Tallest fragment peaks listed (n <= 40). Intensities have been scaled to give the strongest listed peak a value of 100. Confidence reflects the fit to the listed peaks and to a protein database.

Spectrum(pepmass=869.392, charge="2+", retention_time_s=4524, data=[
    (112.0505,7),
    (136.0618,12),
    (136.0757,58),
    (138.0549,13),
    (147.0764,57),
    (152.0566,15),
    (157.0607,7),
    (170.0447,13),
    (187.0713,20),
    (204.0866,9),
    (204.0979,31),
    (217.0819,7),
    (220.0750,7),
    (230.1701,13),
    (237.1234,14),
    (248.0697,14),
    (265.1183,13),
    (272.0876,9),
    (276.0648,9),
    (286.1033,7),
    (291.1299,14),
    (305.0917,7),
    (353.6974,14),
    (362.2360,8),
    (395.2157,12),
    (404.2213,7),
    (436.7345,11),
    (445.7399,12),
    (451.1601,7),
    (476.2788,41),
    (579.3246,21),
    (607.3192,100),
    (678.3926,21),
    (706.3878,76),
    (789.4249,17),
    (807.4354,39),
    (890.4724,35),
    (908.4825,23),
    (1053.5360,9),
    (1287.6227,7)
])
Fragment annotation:
mz,ion
136.08,Imm-Y
147.08,y1+
187.07,y2-NH3+
204.10,y2+
217.08,int(TD)
220.08,int(C[+57.0215]S-CO)
237.12,int(TY-CO)
248.07,int(C[+57.0215]S)
265.12,int(TY)
276.06,int(DC[+57.0215])
291.13,y3+
305.09,int(C[+57.0215]SG)
362.24,b1+
451.16,y4+
476.28,b2+
579.32,a3+
607.32,b3+
678.39,a4+
706.39,b4+
789.42,b5-H2O+
807.44,b5+
890.47,b6-H2O+
908.48,b6+
1053.54,b7-H2O+
1287.62,b9+
Putative peptide: [+304.2071]-GNMVTTYTDC[+57.0215]SGQ
Probability correct: 0.99
Close rivals: nothing close
Mods: a TMTpro tag on the N-terminus and carbamidomethylation on C10
Theoretical neutral mass: 1736.7670 Da
Matched intensity: 80%
Cleavages seen: 10 of 12
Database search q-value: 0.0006
Species: Homo sapiens
Precursor neutral mass: 1736.769 Da

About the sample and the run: Species of origin: Homo sapiens. Proteins were subjected to digestion with trypsin. Setup: Orbitrap Exploris 480, HCD.